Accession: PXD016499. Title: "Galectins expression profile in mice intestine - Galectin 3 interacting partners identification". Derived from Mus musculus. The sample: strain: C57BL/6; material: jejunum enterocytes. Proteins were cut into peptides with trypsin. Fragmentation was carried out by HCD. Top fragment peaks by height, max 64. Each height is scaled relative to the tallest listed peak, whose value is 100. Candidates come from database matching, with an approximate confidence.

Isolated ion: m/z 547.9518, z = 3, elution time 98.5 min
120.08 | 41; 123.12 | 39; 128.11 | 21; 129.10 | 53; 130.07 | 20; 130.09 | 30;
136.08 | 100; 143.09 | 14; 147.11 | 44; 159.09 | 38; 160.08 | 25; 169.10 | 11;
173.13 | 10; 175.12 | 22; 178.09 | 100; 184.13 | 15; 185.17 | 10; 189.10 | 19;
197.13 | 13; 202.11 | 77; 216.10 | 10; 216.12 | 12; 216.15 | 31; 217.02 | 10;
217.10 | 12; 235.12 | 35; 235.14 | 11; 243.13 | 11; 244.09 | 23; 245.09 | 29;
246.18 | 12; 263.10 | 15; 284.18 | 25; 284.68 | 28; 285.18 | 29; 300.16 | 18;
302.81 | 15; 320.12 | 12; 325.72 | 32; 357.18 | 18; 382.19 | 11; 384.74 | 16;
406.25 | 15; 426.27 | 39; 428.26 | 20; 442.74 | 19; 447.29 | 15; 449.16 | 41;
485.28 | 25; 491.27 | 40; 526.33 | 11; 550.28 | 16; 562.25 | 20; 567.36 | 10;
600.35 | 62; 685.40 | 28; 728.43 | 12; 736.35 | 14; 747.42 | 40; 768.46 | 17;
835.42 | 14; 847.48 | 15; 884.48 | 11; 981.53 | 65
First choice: [+42.0106]-YGGELVPHFPAWVK
ID confidence: probable, 90%
Formula: C81H112N18O19
Theoretical neutral mass: 1640.8351 Da
Matched intensity: 58%
Backbone bonds with an ion: 10 of 13
Source protein: Filamin-B (Flnb, Q80X90)
Position in protein: 1208-1221
Species: Mus musculus
Order not fixed by the main ion series: Y1-G2, P10-W12
Peak annotations:
F immonium: 120.08
y1-H2O: 129.10
y1-NH3: 130.09
Y immonium: 136.08
y1: 147.11
W immonium: 159.09
internal PA: 169.10
a1: 178.09
internal VP: 197.13
internal PH: 235.12
internal EL: 243.13
internal GGE: 244.09
b2-H2O: 245.09
y2: 246.18
b2: 263.10
internal GEL: 300.16
b3: 320.12
internal GGEL: 357.18
internal PHF: 382.19
y7²⁺: 442.74
b4: 449.16
y4-H2O: 485.28
y8²⁺: 491.27
internal PHFPA: 550.28
b5: 562.25
y5: 600.35
internal PHFPAW: 736.35
y6: 747.42
y7: 884.48
y8: 981.53